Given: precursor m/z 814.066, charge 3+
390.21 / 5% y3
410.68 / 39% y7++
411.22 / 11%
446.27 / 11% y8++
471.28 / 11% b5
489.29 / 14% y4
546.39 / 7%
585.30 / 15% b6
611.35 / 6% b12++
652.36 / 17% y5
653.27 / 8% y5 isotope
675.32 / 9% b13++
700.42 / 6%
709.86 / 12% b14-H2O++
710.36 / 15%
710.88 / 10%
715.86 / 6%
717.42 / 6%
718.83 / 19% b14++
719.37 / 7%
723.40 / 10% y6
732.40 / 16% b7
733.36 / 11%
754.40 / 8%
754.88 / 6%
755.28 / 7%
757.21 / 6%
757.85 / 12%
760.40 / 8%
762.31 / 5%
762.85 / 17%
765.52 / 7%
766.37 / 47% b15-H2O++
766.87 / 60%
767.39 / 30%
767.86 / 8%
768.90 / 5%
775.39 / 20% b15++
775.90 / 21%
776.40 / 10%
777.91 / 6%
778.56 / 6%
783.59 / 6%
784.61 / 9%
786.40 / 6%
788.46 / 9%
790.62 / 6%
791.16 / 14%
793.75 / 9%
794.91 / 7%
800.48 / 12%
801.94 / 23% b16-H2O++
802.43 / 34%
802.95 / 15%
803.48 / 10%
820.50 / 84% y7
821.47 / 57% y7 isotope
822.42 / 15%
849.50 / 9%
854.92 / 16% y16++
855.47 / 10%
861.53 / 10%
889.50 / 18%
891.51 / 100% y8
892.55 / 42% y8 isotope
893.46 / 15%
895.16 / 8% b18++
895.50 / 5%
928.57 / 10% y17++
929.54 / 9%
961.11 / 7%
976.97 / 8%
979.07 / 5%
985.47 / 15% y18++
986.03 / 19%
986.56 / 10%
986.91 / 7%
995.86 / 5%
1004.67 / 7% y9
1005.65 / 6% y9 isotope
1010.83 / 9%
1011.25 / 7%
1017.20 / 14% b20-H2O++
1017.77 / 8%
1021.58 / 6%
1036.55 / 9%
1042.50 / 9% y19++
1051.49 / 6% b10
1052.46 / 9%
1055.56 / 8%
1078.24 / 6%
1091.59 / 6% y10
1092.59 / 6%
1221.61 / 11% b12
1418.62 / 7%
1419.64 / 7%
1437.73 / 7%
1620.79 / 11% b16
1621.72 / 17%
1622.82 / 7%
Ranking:
  GGNEINFGDFGIQSLAPAYVTNR, near certain, 99%
Calculated mass: 2439.1819 Da | Bond coverage: 14 of 22 | Source protein: Large ribosomal subunit protein uL16 (rplP, B7GND3) | Residues: 23-45 | Neutral mass: 2439.176 Da

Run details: Organisms in this study: Bifidobacterium longum subsp. infantis and Bifidobacterium longum subsp. infantis ATCC 15697 = JCM 1222 = DSM 20088. Experimental condition: strain: ATCC 15697 (UMA 272); material: cells; medium: modified MRS with L-cysteine 0.03% only; time: mid-exponential phase. The protease here was trypsin. Acquired on Orbitrap Fusion. Fragment tolerance: 0.5 m/z.